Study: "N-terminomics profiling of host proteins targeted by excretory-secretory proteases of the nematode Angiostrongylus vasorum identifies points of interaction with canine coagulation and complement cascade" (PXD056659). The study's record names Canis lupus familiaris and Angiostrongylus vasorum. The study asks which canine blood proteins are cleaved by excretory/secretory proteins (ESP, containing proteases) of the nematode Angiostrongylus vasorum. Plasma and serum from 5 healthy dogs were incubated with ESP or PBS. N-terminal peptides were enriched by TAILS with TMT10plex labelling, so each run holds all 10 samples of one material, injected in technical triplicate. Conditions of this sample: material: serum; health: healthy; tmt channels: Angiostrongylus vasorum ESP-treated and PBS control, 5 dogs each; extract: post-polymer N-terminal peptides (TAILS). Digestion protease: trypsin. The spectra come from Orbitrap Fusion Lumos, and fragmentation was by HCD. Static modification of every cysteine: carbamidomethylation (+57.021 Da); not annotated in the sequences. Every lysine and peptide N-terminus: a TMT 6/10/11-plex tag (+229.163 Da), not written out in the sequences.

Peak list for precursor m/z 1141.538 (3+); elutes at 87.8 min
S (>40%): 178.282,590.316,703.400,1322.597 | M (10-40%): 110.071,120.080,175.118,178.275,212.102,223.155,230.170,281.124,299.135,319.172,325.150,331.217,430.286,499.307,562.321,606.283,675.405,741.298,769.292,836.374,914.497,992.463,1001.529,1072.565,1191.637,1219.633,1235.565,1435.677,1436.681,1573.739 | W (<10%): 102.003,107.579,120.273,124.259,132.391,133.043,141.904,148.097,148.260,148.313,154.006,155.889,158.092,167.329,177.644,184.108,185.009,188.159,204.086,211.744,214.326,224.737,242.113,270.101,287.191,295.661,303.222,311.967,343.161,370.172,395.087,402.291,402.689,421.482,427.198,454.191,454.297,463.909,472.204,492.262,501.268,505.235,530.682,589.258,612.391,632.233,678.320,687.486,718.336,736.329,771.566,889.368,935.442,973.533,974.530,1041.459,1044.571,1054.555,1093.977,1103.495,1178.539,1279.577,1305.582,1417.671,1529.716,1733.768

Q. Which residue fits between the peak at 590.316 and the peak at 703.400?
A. A residue mass of 113.084, that of leucine or isoleucine (L/I), matches the observed gap of 113.084.

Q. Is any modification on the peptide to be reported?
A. The answer is no.

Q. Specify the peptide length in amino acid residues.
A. Length: 30 residues.

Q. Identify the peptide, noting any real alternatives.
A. TVCLPNSAFPSGTECHISGWGVTETGEGSR
Match confidence: 0.99
Competing matches: none found

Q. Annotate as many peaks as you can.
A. 110.07 immonium H, 120.08 immonium F, 133.04 immonium C(cam), 158.09 y1-NH3+, 175.12 y1+, 184.11 int(PN-CO), 212.10 int(PN), 230.17 tag ion, 242.11 int(PSG), 281.12 int(PNS-H2O), 299.14 int(PNS), 303.22 a1+, 319.17 y3+, 331.22 b1+, 343.16 int(PSGT), 370.17 int(PNSA), 402.29 a2+, 430.29 b2+, 472.20 int(PSGTE), 505.24 y5+, 562.32 a3+, 589.26 y6-NH3+, 590.32 b3+, 606.28 y6+, 632.23 int(PSGTEC), 675.41 a4+, 703.40 b4+, 718.34 y14++, 836.37 y8+, 914.50 b6+, 935.44 y9+, 973.53 a7+, 974.53 a7+ iso1, 992.46 y10+, 1001.53 b7+, 1044.57 a8+, 1054.56 b8-H2O+, 1072.57 b8+, 1093.98 y21-NH3++, 1178.54 y11+, 1191.64 a9+, 1219.63 b9+, 1235.57 y12+, 1322.60 y13+, 1417.67 y14-H2O+, 1435.68 y14+, 1436.68 y14+ iso1

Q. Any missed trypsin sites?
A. No missed cleavages.

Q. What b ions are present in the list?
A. b1, b2, b3, b4, b6, b7, b8 and b9.